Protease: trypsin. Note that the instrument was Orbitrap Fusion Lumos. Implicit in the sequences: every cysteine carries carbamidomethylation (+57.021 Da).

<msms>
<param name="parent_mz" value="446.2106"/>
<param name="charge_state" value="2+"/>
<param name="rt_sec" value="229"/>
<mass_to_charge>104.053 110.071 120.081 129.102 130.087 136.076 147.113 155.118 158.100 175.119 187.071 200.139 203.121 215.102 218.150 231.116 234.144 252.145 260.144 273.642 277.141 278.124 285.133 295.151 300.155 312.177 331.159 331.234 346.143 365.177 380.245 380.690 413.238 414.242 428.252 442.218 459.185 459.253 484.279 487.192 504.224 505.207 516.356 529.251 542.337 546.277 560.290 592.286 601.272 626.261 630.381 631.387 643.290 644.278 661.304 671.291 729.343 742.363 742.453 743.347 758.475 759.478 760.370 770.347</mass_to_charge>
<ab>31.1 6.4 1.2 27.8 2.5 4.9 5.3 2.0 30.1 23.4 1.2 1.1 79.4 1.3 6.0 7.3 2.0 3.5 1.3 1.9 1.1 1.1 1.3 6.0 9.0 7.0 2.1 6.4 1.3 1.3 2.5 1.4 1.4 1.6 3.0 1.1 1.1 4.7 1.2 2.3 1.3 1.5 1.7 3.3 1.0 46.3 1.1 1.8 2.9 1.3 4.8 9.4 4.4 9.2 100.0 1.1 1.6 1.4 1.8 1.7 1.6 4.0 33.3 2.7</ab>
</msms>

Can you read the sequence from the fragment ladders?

The neutral mass is 890.407 Da for the 2+ precursor at m/z 446.2106.

y ladder (C-terminus first), start = water + proton (19.018):
y1 175.119: +156.101 = R
y2 312.177: +137.058 = H
y4 546.277: +234.100 = a gap that could be A + Y, or F + S, or H + P
y5 661.304: +115.027 = D
y6 760.370: +99.066 = V
Final y -> MH+: 131.04 = M

b ions in order from the N-terminus, measured from a proton (1.007):
b2 231.116: +230.109 = a gap that could be E + T, or M + V
b3 346.143: +115.027 = D

The steps fix MVD<gap 234.100>HR, where a mass stands for residues that they leave open.

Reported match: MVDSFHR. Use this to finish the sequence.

The gap of 234.100 is SF, calculated 234.100.
The whole peptide comes to 890.407 Da, against 890.407 measured.

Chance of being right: 99%
Annotated peaks: 104.053: imm(M); 110.071: imm(H); 120.081: imm(F); 175.119: y1; 203.121: a2; 215.102: int VD; 231.116: b2; 273.642: y4²⁺; 285.133: int FH; 295.151: y2-NH3; 312.177: y2; 331.159: y5²⁺; 346.143: b3; 380.690: y6²⁺; 442.218: y3-NH3; 487.192: int DSFH; 529.251: y4-NH3; 546.277: y4; 643.290: y5-H2O; 644.278: y5-NH3; 661.304: y5; 742.363: y6-H2O; 743.347: y6-NH3; 760.370: y6